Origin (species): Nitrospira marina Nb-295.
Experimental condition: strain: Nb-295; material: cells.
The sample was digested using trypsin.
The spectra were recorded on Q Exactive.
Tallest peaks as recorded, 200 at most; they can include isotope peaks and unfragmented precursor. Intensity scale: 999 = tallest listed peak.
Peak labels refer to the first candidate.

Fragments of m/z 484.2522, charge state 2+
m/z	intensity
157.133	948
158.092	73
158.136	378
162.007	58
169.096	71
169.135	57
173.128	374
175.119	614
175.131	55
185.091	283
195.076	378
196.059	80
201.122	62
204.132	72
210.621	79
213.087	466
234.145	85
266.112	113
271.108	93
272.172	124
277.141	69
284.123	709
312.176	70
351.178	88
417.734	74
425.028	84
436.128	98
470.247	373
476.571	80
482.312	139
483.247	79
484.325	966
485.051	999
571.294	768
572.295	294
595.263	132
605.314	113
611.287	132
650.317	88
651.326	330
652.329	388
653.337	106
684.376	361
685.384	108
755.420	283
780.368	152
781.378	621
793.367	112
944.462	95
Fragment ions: 571.294 (y5), 284.123 (b3), 175.119 (y1), 213.087 (b2), 195.076 (b2-H2O), 470.247 (y4), 684.376 (y6), 572.295 (y5 M+1), 755.420 (y7), 185.091 (a2), 266.112 (b3-H2O), 685.384 (y6 M+1), 417.734 (y8-H2O++), 158.092 (y1-NH3), 169.096 (internal PA), 312.176 (y2), 277.141 (y5-H2O++)
Call: DPALTGTHR, 0.99
Mods: none; Calculated monoisotopic mass: 966.4883 Da; Error: +1.6 ppm; From protein: Nitrate oxidoreductase, alpha subunit (nxrA, A0ABM8RCK9); Precursor neutral mass: 966.490 Da; Peptide ends: one end was not made by the enzyme